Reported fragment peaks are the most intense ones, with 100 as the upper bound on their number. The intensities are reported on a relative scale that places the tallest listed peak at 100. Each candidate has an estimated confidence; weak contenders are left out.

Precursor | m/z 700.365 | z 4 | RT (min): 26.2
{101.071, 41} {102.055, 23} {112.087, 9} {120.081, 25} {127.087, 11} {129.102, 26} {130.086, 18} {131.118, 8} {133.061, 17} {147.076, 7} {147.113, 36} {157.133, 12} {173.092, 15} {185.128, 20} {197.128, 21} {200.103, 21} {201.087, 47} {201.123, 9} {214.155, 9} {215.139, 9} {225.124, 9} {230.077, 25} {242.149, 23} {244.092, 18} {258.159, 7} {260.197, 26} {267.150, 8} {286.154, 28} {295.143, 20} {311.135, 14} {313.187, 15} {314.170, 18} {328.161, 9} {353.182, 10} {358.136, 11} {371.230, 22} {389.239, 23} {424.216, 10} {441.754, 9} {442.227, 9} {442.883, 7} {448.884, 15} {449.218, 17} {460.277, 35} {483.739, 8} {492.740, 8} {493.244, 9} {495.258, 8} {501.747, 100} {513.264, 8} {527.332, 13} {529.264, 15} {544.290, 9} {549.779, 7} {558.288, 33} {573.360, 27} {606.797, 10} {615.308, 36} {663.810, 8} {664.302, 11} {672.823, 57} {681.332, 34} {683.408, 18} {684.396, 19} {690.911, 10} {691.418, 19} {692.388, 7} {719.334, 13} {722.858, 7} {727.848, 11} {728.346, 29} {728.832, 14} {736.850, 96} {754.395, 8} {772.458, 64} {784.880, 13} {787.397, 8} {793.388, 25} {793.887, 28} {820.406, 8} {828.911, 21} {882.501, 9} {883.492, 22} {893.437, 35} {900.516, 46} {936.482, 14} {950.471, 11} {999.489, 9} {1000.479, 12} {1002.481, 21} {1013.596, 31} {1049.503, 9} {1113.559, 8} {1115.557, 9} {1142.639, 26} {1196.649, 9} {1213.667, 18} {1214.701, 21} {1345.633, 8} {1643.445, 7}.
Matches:
#1 RKLEGDSTDLNDQIAELQAQIAELK (0.90)
Formula: C118H200N34O44
Intensity explained: 76%
Bond coverage: 16 of 24
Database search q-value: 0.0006
Source protein: Myosin-9 (PAL_GLEAN10015410, L5KG11)
Organism: Pteropus alecto
Residues whose order the peaks leave open: R1-E4, G5-D9, A19-Q20
Fragment matches:
ion	m/z
b9(2+)	501.747
b13(2+)	736.850
y7	772.458
b12(2+)	672.823
int AE	201.087
y8	900.516
Imm-Q	101.071
y1	147.113
b11(2+)	615.308
y4	460.277
b16(2+)	893.437
b10(2+)	558.288
y9	1013.596
b13-17(2+)	728.346
b14(2+) iso1	793.887
y5	573.360
y2	260.197
y1-18	129.102
y10	1142.639
b14(2+)	793.388
int ND	230.077
Imm-E	102.055
y3	389.239
int QI	242.149
y3-18	371.230
y8-17	883.492
b9	1002.481
b15(2+)	828.911
int QA	200.103
int IA	185.128
y6-17	684.396
y6-18	683.408
int IAE	314.170
int DQ	244.092
y11	1213.667
y1-17	130.086
b12(3+) iso1	449.218
int AE-28	173.092
b12(3+)	448.884
b14(3+)	529.264
int QIA	313.187
b4	527.332
b14-17(2+)	784.880
int IA-28	157.133
int NDQ	358.136
b13-18(2+)	727.848
b12-17(2+)	664.302
b11-17(2+)	606.797
Imm-R-17	112.087
y8-18(2+)	441.754
y11-17	1196.649
int QI-28	214.155
b10	1115.557
b9-18(2+) iso1	493.244
int QAQ	328.161
int QIAE	442.227
y8-18	882.501
b12-18(2+)	663.810
b9-18(2+)	492.740
b20(2+)	1113.559
b15-17(2+)	820.406
b10-17(2+)	549.779

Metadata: The sample was taken from Pteropus alecto. The study asks whether bat cells use antiviral RNA interference and how Dicer and pattern-recognition receptors such as RIG-I engage viral double-stranded RNA. Bat kidney cells (PaKi) were infected with Sindbis virus, and dsRNA-bound proteins were pulled down with the J2 anti-dsRNA antibody or control IgG, in triplicate, for proteomic comparison. Recorded for this sample: strain: PaKi (bat kidney cell line); material: cell lysate immunoprecipitate; treatment: Sindbis virus (SINV-GFP) infection; dose: MOI 0.5; time: 24 h post infection; extract: J2 anti-dsRNA antibody pull-down. Proteins were digested with trypsin. Tandem mass spectra were obtained on Q Exactive HF by means of HCD fragmentation.